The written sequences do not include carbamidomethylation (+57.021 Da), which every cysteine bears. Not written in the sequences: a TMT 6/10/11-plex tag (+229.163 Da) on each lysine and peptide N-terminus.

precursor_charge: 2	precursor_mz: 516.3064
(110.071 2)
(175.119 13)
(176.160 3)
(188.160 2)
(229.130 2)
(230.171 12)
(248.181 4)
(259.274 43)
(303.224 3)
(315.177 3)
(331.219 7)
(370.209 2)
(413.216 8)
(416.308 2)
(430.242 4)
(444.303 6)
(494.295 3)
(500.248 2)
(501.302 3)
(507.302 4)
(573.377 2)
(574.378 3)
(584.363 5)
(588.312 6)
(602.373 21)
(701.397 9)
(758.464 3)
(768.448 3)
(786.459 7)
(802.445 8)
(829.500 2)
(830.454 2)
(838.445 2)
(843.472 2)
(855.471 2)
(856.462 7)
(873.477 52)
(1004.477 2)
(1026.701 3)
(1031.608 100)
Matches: {"TIASPSAR": "99%"}
PTMs: only the fixed ones
Precursor mass error: +0.8 ppm
Explained intensity: 61%
Bond coverage: 5 of 7
Taxon: Bacillus subtilis
Observed mass: 1030.598 Da
Annotated peaks: y1 175.119 | y2-NH3 229.130 | intact tag 230.171 | a1 303.224 | y3-H2O 315.177 | b1 331.219 | y4-NH3 413.216 | a2 416.308 | y4 430.242 | b2 444.303 | y5-NH3 500.248 | precursor-H2O++ 507.302 | a4 574.378 | b4-H2O 584.363 | y6 588.312 | b4 602.373 | y7 701.397 | a6 758.464 | b6-H2O 768.448 | b6 786.459 | precursor 1031.608

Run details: Sample from Bacillus subtilis PY79. Conditions of this sample: strain: PY79; material: mature spores; extract: high pH reversed-phase peptide fraction; fraction: 4. Proteolysis was carried out with trypsin. The mass spectrometer used for acquisition was Orbitrap Fusion.